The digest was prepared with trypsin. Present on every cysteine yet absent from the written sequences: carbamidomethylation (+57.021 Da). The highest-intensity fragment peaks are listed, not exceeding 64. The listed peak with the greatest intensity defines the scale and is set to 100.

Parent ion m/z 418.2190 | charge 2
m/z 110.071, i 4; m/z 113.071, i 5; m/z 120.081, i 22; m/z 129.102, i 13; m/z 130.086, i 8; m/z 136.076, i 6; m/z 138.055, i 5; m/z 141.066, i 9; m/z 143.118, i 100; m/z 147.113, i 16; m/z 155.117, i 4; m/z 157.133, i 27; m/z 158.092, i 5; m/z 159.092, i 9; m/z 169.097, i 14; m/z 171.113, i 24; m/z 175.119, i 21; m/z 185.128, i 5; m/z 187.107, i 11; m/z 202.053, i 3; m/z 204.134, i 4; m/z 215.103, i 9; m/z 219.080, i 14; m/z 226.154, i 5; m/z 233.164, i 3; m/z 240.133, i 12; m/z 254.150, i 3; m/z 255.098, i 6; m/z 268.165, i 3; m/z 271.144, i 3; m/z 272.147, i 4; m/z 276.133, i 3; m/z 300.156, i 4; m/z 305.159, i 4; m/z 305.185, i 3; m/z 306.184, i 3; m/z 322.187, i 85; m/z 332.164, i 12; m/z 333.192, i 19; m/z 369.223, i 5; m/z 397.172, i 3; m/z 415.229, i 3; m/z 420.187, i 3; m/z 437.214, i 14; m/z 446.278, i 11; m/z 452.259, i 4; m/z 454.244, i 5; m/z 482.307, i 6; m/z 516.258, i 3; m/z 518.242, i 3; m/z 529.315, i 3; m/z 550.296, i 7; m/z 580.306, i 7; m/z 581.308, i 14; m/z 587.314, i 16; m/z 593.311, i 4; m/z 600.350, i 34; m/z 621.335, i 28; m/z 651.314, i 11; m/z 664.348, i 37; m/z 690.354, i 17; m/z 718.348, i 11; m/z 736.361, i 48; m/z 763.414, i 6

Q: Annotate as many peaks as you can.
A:
- 120.081: immonium F
- 158.092: y1-NH3
- 175.119: y1
- 187.107: a2
- 215.103: b2
- 300.156: internal-S(+27.99)AI
- 305.159: y2-NH3
- 322.187: y2
- 420.187: y3-NH3
- 437.214: y3
- 550.296: y4
- 621.335: y5
- 718.348: y6-H2O
- 736.361: y6

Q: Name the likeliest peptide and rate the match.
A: VS(+27.99)AIDFR - highly likely, 90%

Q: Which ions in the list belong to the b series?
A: b2.

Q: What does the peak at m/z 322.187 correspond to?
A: What appears at m/z 322.187 is y2, namely the last 2 residues (FR), charge 1+.